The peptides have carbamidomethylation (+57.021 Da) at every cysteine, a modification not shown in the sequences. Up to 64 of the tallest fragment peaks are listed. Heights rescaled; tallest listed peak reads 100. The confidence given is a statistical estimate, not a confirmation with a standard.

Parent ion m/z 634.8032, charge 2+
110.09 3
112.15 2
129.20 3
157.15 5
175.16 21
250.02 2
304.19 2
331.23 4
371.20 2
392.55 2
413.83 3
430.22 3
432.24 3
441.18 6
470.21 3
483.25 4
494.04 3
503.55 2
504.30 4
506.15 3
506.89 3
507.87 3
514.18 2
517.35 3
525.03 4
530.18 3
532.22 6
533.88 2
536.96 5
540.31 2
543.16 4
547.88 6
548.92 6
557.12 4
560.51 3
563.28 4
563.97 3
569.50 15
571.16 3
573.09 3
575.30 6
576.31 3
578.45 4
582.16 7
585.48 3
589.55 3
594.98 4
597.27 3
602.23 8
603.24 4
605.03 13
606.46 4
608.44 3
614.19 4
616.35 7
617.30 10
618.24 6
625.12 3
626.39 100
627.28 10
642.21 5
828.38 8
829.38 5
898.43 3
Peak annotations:
* 175.16 = y1
* 304.19 = y2
* 441.18 = y3
* 627.28 = y5
* 828.38 = b7
* 157.15 = y1-H2O
* 129.20 = a1
* 110.09 = immonium H
* 829.38 = b7 M+1
Best candidate: RQEVEGEHER
Estimated confidence: 99%
Error: +1.0 ppm; Matched intensity: 16%; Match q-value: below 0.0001; Order taken from the database: R1-E5, G6-E7

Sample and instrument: Digest: trypsin. Fragmentation = HCD. The fragment scans are low resolution (about ±0.5 m/z).